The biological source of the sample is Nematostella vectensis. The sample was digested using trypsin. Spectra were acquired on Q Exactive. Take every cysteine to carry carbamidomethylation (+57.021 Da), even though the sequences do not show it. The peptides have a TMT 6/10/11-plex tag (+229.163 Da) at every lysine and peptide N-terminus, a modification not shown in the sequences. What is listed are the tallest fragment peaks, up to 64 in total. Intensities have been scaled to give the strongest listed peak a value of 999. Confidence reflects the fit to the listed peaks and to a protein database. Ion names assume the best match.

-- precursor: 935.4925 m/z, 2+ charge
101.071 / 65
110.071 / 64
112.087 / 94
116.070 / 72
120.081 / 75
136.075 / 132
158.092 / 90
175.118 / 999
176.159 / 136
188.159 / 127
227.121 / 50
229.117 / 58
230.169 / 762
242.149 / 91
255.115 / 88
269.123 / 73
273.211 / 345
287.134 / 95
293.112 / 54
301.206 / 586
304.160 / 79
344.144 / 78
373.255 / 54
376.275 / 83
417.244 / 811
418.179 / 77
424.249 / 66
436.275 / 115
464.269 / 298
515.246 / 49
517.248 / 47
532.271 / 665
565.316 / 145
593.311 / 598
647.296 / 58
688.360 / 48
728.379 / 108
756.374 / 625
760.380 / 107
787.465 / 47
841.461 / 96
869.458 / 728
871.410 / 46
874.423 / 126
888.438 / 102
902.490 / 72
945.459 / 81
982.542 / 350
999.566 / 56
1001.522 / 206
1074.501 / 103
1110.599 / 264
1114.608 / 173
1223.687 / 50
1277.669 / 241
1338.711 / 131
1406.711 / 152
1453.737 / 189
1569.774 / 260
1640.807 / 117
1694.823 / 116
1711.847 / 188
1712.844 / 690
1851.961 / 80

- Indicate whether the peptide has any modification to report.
  No.

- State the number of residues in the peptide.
  It contains 13 residues.

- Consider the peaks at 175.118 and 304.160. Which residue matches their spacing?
  Spacing 129.042 -> glutamate (E), residue mass 129.043.

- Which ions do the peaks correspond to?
  175.118 y1
304.160 y2
417.244 y3
532.271 y4
647.296 y5
760.380 y6
888.438 y7
1001.522 y8
1114.608 y9
1277.669 y10
1406.711 y11
1569.774 y12
301.206 b1
464.269 b2
593.311 b3
756.374 b4
869.458 b5
982.542 b6
1110.599 b7
1223.687 b8
1338.711 b9
1453.737 b10
158.092 y1-NH3
287.134 y2-NH3
515.246 y4-NH3
871.410 y7-NH3
273.211 a1
436.275 a2
565.316 a3
728.379 a4
841.461 a5
229.117 internal LD
242.149 internal LQ
293.112 internal YE
344.144 internal LDD
101.071 imm. Q
112.087 imm. R-NH3
136.075 imm. Y
230.169 tag ion

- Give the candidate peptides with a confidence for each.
  AYEYLLQLDDLER
Confidence: very high, 99%
Alternatives: -

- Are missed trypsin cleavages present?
  The peptide contains none.